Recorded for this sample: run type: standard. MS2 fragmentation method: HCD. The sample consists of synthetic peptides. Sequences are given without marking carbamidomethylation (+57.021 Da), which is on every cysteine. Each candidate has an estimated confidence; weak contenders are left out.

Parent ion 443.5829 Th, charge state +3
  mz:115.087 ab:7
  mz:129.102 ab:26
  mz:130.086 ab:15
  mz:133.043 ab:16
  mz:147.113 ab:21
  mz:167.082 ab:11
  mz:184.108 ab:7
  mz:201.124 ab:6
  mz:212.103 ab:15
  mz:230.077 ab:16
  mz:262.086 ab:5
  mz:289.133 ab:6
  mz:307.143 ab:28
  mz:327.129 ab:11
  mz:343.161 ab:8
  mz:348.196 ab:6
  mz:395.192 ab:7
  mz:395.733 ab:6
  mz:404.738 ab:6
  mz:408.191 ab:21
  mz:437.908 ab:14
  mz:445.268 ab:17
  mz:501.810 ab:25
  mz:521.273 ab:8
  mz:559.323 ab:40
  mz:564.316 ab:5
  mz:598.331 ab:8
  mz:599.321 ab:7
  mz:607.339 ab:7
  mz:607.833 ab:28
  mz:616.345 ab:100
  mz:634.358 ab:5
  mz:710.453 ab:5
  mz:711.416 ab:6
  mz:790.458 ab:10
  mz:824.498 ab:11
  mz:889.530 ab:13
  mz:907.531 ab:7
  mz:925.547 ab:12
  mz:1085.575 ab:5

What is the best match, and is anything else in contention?
PNDIVRILTCK
Conf.: almost certain

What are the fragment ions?
y10 2+ = 616.35; y9 2+ = 559.32; y10-NH3 2+ = 607.83; y2 = 307.14; y1-H2O = 129.10; y8 2+ = 501.81; y3 = 408.19; y1 = 147.11; y7 2+ = 445.27; int ND = 230.08; immonium C(cam) = 133.04; b2 = 212.10; y1-NH3 = 130.09; parent-NH3 3+ = 437.91; y7 = 889.53; b3 = 327.13; y6 = 790.46; y4 = 521.27; int NDI = 343.16; a2 = 184.11; y10-H2O 2+ = 607.34; y2-H2O = 289.13; b6 2+ = 348.20; b7 2+ = 404.74; y6 2+ = 395.73; int TC = 262.09; y5 = 634.36